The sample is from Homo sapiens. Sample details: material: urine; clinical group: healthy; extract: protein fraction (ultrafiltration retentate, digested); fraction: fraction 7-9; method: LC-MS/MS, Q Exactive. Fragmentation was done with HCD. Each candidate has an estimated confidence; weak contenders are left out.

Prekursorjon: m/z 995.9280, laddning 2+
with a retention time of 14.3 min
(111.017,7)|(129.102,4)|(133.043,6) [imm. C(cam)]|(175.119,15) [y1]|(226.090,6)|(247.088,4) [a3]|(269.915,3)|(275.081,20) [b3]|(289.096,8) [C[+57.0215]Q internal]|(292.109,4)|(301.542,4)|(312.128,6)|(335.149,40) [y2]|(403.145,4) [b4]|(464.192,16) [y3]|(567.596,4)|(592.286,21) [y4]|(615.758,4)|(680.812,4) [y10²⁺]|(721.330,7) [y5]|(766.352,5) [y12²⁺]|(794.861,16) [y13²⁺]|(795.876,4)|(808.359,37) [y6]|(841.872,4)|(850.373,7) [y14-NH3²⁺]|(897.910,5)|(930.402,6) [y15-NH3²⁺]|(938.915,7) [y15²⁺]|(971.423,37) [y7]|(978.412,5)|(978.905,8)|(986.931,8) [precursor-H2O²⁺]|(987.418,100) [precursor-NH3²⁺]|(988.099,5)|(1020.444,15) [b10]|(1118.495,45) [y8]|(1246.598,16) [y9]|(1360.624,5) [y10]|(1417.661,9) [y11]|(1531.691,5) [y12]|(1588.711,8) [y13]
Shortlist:
- GGC[+57.0215]QGNGNKFYSEKEC[+57.0215]R - firm
Modified residues: carbamidomethylation on C3 and carbamidomethylation on C16 | Elemental formula: C80H123N27O29S2 | Share of listed intensity explained: 87% | Bond coverage: 15 of 16 | Taxon: Homo sapiens | Precursor neutral mass: 1989.841 Da